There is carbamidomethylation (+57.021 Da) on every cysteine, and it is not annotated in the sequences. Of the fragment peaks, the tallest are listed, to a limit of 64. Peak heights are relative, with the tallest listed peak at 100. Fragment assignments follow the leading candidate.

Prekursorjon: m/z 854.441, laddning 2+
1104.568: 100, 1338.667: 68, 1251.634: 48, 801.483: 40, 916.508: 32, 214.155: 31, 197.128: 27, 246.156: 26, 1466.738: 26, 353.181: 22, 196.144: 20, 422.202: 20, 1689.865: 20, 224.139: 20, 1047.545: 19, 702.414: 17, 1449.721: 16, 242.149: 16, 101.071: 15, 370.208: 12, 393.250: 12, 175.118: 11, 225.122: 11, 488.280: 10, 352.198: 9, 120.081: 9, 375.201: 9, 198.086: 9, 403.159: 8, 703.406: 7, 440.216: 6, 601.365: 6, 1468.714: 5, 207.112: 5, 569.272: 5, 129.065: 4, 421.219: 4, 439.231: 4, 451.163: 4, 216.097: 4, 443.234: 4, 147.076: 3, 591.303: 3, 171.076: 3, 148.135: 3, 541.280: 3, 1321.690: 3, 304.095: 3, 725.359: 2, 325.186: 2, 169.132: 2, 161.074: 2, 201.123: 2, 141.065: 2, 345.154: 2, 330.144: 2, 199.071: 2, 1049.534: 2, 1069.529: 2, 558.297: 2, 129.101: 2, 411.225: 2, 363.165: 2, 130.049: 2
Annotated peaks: y1 at 175.118 | y2 at 246.156 | y3 at 375.201 | y4 at 488.280 | y5 at 601.365 | y6 at 702.414 | y7 at 801.483 | y8 at 916.508 | y9 at 1047.545 | y10 at 1104.568 | y11 at 1251.634 | y12 at 1338.667 | y13 at 1466.738 | b2 at 242.149 | b3 at 370.208 | y13-NH3²⁺ at 725.359 | b2-H2O at 224.139 | b2-NH3 at 225.122 | b3-H2O at 352.198 | b3-NH3 at 353.181 | b4-H2O at 439.231 | b4-NH3 at 440.216 | a1 at 101.071 | a2 at 214.155 | int. QS-H2O at 198.086 | int. VT at 201.123 | int. QS at 216.097 | int. GMD at 304.095 | int. QSF-H2O at 345.154 | int. QSF at 363.165 | int. FGMD at 451.163 | Imm-F at 120.081
Likeliest peptide: QLQSFGMDVTLLEAR
Probability: 0.99
Formula: C74H122N20O24S
Calculated monoisotopic mass: 1706.8662 Da
Share of listed intensity explained: 75%
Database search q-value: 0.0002
Precursor neutral mass: 1706.867 Da
Order not shown by the fragments: Q1-L2

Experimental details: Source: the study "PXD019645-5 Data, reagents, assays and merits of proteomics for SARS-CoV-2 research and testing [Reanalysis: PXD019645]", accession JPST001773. Proteolysis: trypsin. Data were collected on Orbitrap Fusion Lumos.